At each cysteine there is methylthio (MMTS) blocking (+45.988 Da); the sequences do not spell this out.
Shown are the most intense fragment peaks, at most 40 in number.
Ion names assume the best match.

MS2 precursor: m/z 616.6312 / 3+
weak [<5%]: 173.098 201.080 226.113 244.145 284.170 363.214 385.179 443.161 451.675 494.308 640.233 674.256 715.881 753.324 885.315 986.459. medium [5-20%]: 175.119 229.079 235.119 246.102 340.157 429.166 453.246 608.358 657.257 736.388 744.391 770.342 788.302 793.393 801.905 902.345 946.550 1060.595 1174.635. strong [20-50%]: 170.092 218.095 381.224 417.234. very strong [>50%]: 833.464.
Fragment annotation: no assignments
Sequence: none found

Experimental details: Proteins were subjected to digestion with trypsin. Tandem mass spectra were obtained on LTQ Orbitrap Elite.